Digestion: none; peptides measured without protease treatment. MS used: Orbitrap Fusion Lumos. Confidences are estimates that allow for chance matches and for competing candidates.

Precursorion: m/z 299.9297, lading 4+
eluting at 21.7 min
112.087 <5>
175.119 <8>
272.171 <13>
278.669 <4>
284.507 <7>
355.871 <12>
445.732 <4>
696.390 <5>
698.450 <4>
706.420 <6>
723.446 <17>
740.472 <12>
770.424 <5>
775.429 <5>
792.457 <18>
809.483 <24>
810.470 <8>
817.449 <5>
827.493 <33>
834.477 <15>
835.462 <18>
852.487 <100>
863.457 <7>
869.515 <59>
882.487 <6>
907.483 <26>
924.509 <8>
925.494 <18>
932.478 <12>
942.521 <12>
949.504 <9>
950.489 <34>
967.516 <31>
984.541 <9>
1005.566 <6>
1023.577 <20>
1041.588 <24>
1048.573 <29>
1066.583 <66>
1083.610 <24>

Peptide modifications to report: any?
Modifications to report: none.

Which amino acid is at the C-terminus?
R = arginine.

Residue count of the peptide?
The peptide has 9 residues.

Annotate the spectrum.
175.12 y1, 272.17 y2, 740.47 y5, 869.52 y6, 984.54 y7, 1083.61 y8, 723.45 y5-NH3, 852.49 y6-NH3, 967.52 y7-NH3, 1066.58 y8-NH3, 112.09 Imm-R-NH3

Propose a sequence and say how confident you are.
1. IVDERRRPR | almost certain, 99%

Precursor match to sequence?
The m/z should be 299.9297 in theory, so the error is -0.1 ppm.

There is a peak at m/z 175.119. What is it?
m/z 175.119 is y1: the last residue (R), charge 1+.

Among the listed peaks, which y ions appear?
y1, y2, y5, y6, y7 and y8.